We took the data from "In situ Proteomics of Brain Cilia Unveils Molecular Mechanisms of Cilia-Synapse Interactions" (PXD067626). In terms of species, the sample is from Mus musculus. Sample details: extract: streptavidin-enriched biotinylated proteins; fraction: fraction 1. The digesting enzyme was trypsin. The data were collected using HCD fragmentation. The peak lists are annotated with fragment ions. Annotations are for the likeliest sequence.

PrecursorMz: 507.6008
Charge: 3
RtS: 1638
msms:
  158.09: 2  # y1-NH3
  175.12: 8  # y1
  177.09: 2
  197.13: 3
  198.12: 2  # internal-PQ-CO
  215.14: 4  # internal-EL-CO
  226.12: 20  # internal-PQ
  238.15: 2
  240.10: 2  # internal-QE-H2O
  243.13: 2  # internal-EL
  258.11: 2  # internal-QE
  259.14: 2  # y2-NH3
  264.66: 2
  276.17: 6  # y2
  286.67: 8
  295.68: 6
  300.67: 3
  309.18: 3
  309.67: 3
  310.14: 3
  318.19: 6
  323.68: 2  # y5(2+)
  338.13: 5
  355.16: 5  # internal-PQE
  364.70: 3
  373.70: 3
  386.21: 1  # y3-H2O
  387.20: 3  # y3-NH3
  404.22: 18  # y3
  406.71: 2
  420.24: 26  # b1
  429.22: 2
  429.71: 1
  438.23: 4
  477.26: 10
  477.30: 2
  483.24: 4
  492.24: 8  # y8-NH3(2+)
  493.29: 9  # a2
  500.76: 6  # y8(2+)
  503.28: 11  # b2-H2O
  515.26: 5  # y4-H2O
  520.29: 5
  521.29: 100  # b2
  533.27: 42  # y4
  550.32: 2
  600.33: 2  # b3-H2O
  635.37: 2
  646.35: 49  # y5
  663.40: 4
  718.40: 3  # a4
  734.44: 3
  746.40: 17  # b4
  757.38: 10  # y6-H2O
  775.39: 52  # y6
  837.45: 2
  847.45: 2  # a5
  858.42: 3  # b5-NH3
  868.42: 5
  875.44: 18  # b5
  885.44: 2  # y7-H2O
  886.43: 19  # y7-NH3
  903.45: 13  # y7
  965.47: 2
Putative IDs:
1) [TMTpro]-DTPQELEQTR 99%
PTMs: a TMTpro tag on the N-terminus | Formula: C57[13C]7H106N16[15N]2O24 | Precursor error: +0.2 ppm | Intensity explained: 83% | Bond coverage: 9 of 9 | Organism: Mus musculus | Measured neutral mass: 1519.781 Da | Order taken from the database: none